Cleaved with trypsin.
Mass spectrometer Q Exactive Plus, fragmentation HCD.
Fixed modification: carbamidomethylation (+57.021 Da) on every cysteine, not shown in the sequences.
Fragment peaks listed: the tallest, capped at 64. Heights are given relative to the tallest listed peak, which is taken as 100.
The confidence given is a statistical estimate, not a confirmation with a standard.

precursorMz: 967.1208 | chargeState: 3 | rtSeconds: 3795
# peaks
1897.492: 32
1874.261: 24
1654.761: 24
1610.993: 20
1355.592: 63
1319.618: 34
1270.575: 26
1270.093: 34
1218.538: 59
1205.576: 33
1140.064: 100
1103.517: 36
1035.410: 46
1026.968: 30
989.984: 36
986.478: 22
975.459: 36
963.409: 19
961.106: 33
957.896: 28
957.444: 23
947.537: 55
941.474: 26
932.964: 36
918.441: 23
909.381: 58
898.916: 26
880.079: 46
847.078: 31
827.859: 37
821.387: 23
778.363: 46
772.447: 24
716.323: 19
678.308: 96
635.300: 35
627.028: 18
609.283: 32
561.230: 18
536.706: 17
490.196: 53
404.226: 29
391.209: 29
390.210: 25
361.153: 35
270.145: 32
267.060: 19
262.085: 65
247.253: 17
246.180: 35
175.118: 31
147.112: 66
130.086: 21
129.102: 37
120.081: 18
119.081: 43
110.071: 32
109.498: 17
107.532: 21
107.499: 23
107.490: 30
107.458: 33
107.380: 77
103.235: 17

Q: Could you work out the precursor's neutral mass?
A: It is 2898.341 Da, since (m/z − 1.00728) × 3 gives that value.

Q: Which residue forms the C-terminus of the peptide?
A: Lysine, symbol K.

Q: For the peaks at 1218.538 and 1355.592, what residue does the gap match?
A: The peaks are 137.054 apart, matching histidine (H) with residue mass 137.059.

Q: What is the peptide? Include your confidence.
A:
1) TCVEMGDKNPIVSIHDQGAGGNCNVVK (99%)

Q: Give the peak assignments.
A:
mz,ion
147.11,y1
246.18,y2
918.44,y9
975.46,y10
1103.52,y11
1218.54,y12
1355.59,y13
678.31,y13(2+)
778.36,y15(2+)
1654.76,y16
932.96,y18(2+)
989.98,y19(2+)
1140.06,y22(2+)
1205.58,y23(2+)
1270.09,y24(2+)
1319.62,y25(2+)
262.09,b2
361.15,b3
490.20,b4
1035.41,b9
716.32,b13(2+)
898.92,b16(2+)
1026.97,b19(2+)
129.10,y1-H2O
130.09,y1-NH3
961.11,parent-H2O(3+)
110.07,imm H

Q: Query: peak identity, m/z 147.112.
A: The identity of the m/z 147.112 peak is y1: the last residue (K), charge 1+.

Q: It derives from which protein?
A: phosphoribosylformylglycinamidine synthase (AXG93_2015s1190, A0A176W4C9), residues 611 to 637.

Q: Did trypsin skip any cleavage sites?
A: Cleavage did not occur after K8; the total is 1.